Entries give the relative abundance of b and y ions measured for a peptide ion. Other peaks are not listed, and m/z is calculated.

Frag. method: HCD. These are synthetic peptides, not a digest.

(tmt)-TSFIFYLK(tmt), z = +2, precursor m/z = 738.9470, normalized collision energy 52
mz 331.218 intens 600 "b1"
mz 376.276 intens 320 "y1"
mz 418.250 intens 1000 "b2"
mz 489.360 intens 130 "y2"
mz 565.318 intens 660 "b3"
mz 652.423 intens 40 "y3"
mz 678.402 intens 200 "b4"
mz 799.492 intens 20 "y4"
mz 825.471 intens 50 "b5"

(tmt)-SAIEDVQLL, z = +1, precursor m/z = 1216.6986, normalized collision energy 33
mz 317.202 intens 90 "b1"
mz 388.239 intens 240 "b2"
mz 501.323 intens 230 "b3"
mz 630.366 intens 220 "b4"
mz 745.393 intens 1000 "b5"
mz 844.461 intens 350 "b6"
mz 972.520 intens 480 "b7"
mz 1085.604 intens 170 "b8"

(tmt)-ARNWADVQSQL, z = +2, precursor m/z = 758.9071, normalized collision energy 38
mz 132.102 intens 20 "y1"
mz 260.160 intens 20 "y2"
mz 301.207 intens 20 "b1"
mz 347.193 intens 20 "y3"
mz 414.738 intens 40 "b5²⁺"
mz 457.308 intens 30 "b2"
mz 472.251 intens 1000 "b6²⁺"
mz 521.785 intens 110 "b7²⁺"
mz 571.351 intens 20 "b3"
mz 585.815 intens 280 "b8²⁺"
mz 629.331 intens 110 "b9²⁺"
mz 693.360 intens 50 "b10²⁺"
mz 757.431 intens 20 "b4"
mz 828.468 intens 20 "b5"
mz 943.495 intens 300 "b6"
mz 1042.563 intens 60 "b7"
mz 1170.622 intens 50 "b8"
mz 1257.654 intens 20 "b9"

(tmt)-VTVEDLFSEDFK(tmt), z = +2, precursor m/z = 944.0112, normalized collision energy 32
mz 329.239 intens 500 "b1"
mz 376.276 intens 260 "y1"
mz 430.286 intens 280 "b2"
mz 523.344 intens 1000 "y2"
mz 529.355 intens 230 "b3"
mz 638.371 intens 200 "y3"
mz 658.397 intens 250 "b4"
mz 767.414 intens 100 "y4"
mz 773.424 intens 730 "b5"
mz 854.446 intens 290 "y5"
mz 886.508 intens 280 "b6"
mz 1001.514 intens 260 "y6"
mz 1033.577 intens 210 "b7"
mz 1114.598 intens 440 "y7"
mz 1120.609 intens 70 "b8"
mz 1229.625 intens 190 "y8"
mz 1249.651 intens 70 "b9"
mz 1358.668 intens 210 "y9"
mz 1364.678 intens 470 "b10"
mz 1457.736 intens 120 "y10"
mz 1511.747 intens 70 "b11"
mz 1558.784 intens 330 "y11"

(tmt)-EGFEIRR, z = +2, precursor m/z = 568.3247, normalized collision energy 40
mz 175.119 intens 1000 "y1"
mz 331.220 intens 120 "y2"
mz 359.213 intens 140 "b1"
mz 389.222 intens 20 "y6²⁺"
mz 416.234 intens 90 "b2"
mz 444.304 intens 60 "y3"
mz 481.269 intens 80 "b6²⁺"
mz 563.303 intens 170 "b3"
mz 692.345 intens 580 "b4"
mz 777.437 intens 110 "y6"
mz 805.429 intens 180 "b5"

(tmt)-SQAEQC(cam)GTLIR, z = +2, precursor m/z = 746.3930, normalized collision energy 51
mz 175.119 intens 1000 "y1"
mz 288.203 intens 130 "y2"
mz 317.202 intens 510 "b1"
mz 401.287 intens 70 "y3"
mz 445.261 intens 780 "b2"
mz 502.335 intens 30 "y4"
mz 516.298 intens 690 "b3"
mz 559.356 intens 60 "y5"
mz 645.341 intens 690 "b4"
mz 719.387 intens 20 "y6"
mz 773.399 intens 220 "b5"
mz 847.445 intens 30 "y7"
mz 933.430 intens 50 "b6"
mz 990.451 intens 60 "b7"

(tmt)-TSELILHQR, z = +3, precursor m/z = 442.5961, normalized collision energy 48
mz 175.119 intens 350 "y1"
mz 220.622 intens 110 "y3²⁺"
mz 303.178 intens 220 "y2"
mz 331.218 intens 270 "b1"
mz 390.248 intens 170 "y6²⁺"
mz 418.250 intens 440 "b2"
mz 440.236 intens 220 "y3"
mz 547.292 intens 1000 "b3"
mz 553.320 intens 180 "y4"
mz 660.377 intens 140 "b4"
mz 666.405 intens 40 "y5"
mz 773.461 intens 10 "b5"
mz 779.489 intens 10 "y6"

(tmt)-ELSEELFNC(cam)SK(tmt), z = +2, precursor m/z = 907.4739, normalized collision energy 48
mz 359.213 intens 1000 "b1"
mz 376.276 intens 160 "y1"
mz 463.308 intens 110 "y2"
mz 472.297 intens 290 "b2"
mz 559.329 intens 230 "b3"
mz 623.338 intens 60 "y3"
mz 688.371 intens 270 "b4"
mz 737.381 intens 40 "y4"
mz 817.414 intens 280 "b5"
mz 884.450 intens 30 "y5"
mz 930.498 intens 40 "b6"

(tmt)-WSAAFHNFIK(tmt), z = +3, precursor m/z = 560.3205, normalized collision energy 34
mz 376.276 intens 650 "y1"
mz 416.250 intens 60 "b1"
mz 444.269 intens 280 "y5²⁺"
mz 465.245 intens 540 "b6²⁺"
mz 489.360 intens 650 "y2"
mz 503.282 intens 50 "b2"
mz 517.803 intens 30 "y6²⁺"
mz 522.267 intens 840 "b7²⁺"
mz 553.321 intens 10 "y7²⁺"
mz 574.319 intens 150 "b3"
mz 595.801 intens 230 "b8²⁺"
mz 632.356 intens 30 "y9²⁺"
mz 636.428 intens 600 "y3"
mz 645.356 intens 680 "b4"
mz 652.343 intens 30 "b9²⁺"
mz 750.471 intens 670 "y4"
mz 792.424 intens 1000 "b5"
mz 887.530 intens 50 "y5"
mz 929.483 intens 40 "b6"

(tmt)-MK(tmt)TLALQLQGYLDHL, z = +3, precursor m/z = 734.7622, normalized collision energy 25
mz 269.161 intens 600 "y2"
mz 384.188 intens 200 "y3"
mz 466.804 intens 200 "b4²⁺"
mz 502.322 intens 200 "b5²⁺"
mz 558.864 intens 400 "b6²⁺"
mz 622.894 intens 400 "b7²⁺"
mz 679.436 intens 400 "b8²⁺"
mz 743.465 intens 400 "b9²⁺"
mz 771.976 intens 200 "b10²⁺"
mz 853.507 intens 400 "b11²⁺"
mz 967.563 intens 1000 "b13²⁺"

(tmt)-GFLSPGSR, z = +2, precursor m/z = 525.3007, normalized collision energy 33
mz 175.119 intens 640 "y1"
mz 262.151 intens 40 "y2"
mz 287.192 intens 180 "b1"
mz 319.172 intens 10 "y3"
mz 416.225 intens 250 "y4"
mz 434.260 intens 310 "b2"
mz 503.257 intens 160 "y5"
mz 547.344 intens 480 "b3"
mz 616.341 intens 240 "y6"
mz 634.376 intens 1000 "b4"
mz 763.410 intens 90 "y7"
mz 788.450 intens 160 "b6"
mz 875.482 intens 170 "b7"

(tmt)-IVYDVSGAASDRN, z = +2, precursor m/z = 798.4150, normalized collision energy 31
mz 289.162 intens 627 "y2"
mz 343.254 intens 1000 "b1"
mz 404.189 intens 34 "y3"
mz 442.323 intens 559 "b2"
mz 491.221 intens 51 "y4"
mz 562.258 intens 51 "y5"
mz 605.386 intens 169 "b3"
mz 633.295 intens 34 "y6"
mz 690.317 intens 68 "y7"
mz 720.413 intens 915 "b4"
mz 732.388 intens 220 "b12²⁺"
mz 777.349 intens 153 "y8"
mz 819.481 intens 186 "b5"
mz 876.417 intens 593 "y9"
mz 906.513 intens 85 "b6"
mz 963.535 intens 68 "b7"
mz 991.444 intens 102 "y10"
mz 1034.572 intens 102 "b8"
mz 1105.609 intens 68 "b9"
mz 1154.507 intens 169 "y11"
mz 1253.576 intens 203 "y12"
mz 1307.668 intens 271 "b11"